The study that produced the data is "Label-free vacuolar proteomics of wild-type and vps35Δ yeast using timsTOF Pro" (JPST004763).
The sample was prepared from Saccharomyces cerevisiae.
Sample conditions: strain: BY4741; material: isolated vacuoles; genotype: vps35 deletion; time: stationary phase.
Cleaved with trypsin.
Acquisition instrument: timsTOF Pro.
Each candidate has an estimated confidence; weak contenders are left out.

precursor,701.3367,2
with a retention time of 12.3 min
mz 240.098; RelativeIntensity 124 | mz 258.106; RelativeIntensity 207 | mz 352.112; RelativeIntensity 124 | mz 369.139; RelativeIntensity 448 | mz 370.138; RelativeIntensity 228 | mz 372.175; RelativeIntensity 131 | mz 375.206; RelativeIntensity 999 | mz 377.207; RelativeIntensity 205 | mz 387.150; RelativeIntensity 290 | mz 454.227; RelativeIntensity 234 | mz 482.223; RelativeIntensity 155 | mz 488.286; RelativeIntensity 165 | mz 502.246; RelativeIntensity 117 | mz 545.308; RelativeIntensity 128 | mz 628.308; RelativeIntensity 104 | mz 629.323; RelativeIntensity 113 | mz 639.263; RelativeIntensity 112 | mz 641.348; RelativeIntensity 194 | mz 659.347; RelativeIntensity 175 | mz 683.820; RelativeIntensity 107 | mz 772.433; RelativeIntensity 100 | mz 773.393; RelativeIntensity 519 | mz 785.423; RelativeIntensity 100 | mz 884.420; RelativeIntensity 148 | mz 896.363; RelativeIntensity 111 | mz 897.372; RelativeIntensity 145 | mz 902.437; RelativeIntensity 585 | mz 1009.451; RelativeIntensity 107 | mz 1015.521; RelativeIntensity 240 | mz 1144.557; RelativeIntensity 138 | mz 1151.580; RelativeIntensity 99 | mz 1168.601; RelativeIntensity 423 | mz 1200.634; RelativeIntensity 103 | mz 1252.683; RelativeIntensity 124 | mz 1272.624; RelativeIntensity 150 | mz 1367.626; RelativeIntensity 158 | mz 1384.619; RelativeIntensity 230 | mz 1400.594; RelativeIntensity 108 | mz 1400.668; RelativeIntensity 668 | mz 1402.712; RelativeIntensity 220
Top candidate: EQEIENNGLPMK
P(correct): 0.99
Theoretical neutral mass: 1400.6606 Da; Precursor error: -1.2 ppm; Bond coverage: 9 of 11; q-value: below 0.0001; Source protein: Imitation switch two complex protein 1 (ITC1, P53125)
Fragment ions: y3 = 375.206; y4 = 488.286; y5 = 545.308; y6 = 659.347; y7 = 773.393; y8 = 902.437; y9 = 1015.521; y10 = 1144.557; y11 = 1272.624; b2 = 258.106; b3 = 387.150; y8-H2O = 884.420; y11-NH3 2+ = 628.308; b2-H2O = 240.098; b3-H2O = 369.139; b4-H2O = 482.223; b8-H2O = 896.363; b9-H2O = 1009.451; internal-EIE = 372.175